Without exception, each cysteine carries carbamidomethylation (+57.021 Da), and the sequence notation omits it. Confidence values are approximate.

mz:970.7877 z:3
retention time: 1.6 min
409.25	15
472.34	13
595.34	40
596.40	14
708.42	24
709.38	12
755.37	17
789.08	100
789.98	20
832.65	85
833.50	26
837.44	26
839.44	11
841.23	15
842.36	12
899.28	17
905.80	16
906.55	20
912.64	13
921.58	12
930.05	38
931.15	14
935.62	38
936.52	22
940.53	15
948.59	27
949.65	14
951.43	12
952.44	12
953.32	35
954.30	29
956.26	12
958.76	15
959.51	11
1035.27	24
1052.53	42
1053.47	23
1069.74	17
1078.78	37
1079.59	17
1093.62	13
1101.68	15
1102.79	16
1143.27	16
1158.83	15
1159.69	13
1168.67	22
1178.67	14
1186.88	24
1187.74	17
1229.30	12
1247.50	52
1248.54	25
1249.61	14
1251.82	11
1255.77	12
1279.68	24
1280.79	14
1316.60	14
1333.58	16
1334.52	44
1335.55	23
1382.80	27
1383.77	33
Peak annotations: y3 = 409.25 | y5 = 595.34 | y6 = 708.42 | y7 = 837.44 | y9 = 1052.53 | y11 = 1279.68 | y14^2 = 789.08 | y15^2 = 832.65 | y19^2 = 1035.27 | y20^2 = 1078.78 | y21^2 = 1143.27 | b6 = 755.37 | b8 = 899.28 | b11 = 1247.50 | b12 = 1334.52 | b17^2 = 930.05 | b21^2 = 1158.83 | b23^2 = 1251.82 | b24^2 = 1333.58 | b12-H2O = 1316.60 | y22^2 or b22^2 = 1186.88 | y5 iso1 = 596.40 | y6 iso1 = 709.38 | y9 iso1 = 1053.47 | b11 iso1 = 1248.54 | y11 iso1 = 1280.79 | b12 iso1 = 1335.55
Putative peptide: FDYLSESGSNFSPSLNLSQELGEYVK
Match confidence: firm
PTMs: none; Chemical formula: C130H192N30O46; Calculated mass: 2909.3607 Da; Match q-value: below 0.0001; Precursor neutral mass: 2909.341 Da

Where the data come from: The protease here was trypsin. The instrument in this experiment was LTQ Orbitrap Velos. Expect fragment mass errors of up to 0.5 m/z.